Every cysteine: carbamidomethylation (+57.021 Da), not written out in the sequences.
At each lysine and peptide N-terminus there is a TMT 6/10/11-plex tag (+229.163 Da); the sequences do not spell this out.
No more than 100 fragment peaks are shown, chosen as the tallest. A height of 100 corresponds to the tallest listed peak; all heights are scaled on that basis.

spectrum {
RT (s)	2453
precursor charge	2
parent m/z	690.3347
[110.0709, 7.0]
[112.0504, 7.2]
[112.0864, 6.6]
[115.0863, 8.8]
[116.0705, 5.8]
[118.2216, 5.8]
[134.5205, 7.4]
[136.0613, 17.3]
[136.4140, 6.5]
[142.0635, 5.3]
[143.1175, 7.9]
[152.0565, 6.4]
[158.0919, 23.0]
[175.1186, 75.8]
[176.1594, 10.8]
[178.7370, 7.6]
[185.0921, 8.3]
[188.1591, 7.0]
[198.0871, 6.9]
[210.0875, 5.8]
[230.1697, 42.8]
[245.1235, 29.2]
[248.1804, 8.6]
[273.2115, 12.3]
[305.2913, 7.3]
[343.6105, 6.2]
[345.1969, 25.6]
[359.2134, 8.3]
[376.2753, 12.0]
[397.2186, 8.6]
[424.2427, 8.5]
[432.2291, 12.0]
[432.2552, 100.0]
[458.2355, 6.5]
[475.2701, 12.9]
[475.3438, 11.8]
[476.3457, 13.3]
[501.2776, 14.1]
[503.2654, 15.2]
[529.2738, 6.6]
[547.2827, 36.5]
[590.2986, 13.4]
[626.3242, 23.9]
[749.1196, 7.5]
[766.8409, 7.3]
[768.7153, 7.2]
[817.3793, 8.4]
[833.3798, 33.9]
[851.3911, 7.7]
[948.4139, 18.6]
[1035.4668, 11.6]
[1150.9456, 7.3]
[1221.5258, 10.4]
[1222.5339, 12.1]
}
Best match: DSASQDN(deam)GLSR
Conf.: 99%
Modifications: deamidation on N7
Chemical formula: C51[13C]4H91N16[15N]O24
Matched intensity: 58%
Cleavages seen: 7 of 10
Organism: Homo sapiens
Precursor neutral mass: 1378.655 Da
Fragment matches: 175.1186 [y1], 432.2552 [y4], 547.2827 [y5], 1035.4668 [y10], 345.1969 [b1], 432.2291 [b2], 503.2654 [b3], 590.2986 [b4], 833.3798 [b6], 948.4139 [b7], 158.0919 [y1-NH3], 245.1235 [y2-NH3], 529.2738 [y5-H2O], 475.2701 [a3], 112.0864 [imm. R-NH3], 230.1697 [intact tag]

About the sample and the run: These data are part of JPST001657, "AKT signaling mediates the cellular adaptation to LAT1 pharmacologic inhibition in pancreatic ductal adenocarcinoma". Organism(s): Homo sapiens. Sample details: strain: MIA PaCa-2; material: cells. Cleavage enzyme: trypsin. The data come from Q Exactive.